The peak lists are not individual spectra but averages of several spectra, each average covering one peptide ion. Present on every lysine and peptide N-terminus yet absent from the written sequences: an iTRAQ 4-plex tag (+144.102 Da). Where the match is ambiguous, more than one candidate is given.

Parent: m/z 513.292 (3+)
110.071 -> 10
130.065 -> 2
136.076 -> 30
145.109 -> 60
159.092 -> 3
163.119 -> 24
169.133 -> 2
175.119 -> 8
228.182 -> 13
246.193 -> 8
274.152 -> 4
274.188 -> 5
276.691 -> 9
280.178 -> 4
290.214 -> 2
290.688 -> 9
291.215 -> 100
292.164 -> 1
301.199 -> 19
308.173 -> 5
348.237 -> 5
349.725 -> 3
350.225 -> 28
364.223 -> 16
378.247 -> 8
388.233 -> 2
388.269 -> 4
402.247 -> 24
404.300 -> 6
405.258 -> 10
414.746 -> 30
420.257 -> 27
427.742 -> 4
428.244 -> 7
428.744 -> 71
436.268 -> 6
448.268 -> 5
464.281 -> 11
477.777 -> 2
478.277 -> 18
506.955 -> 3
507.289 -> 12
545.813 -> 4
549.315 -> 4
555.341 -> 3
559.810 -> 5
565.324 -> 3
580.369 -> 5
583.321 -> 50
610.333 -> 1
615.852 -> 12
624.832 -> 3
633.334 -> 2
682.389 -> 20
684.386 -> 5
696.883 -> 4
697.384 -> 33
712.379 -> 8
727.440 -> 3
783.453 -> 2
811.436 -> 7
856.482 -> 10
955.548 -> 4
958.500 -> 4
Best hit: YKFEVYEK
Probability: 0.99
Monoisotopic mass: 1536.8554 Da | Share of listed intensity explained: 62%
Ion assignments: {"immonium Y": 136.076, "intact tag": 145.109, "y1-NH3": 274.188, "a1": 280.178, "b2^2": 290.688, "y1": 291.215, "y3^2": 292.164, "b1": 308.173, "b3^2": 364.223, "y2-H2O": 402.247, "y2": 420.257, "b4^2": 428.744, "b5^2": 478.277, "p-H2O^3": 507.289, "internal KFE": 549.315, "b6^2": 559.810, "b2": 580.369, "y3": 583.321, "y7^2": 615.852, "y4": 682.389, "b3": 727.440, "y5": 811.436, "b4": 856.482, "b5": 955.548, "y6": 958.500}

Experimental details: Sample from Plasmodium falciparum. Frag. method: HCD.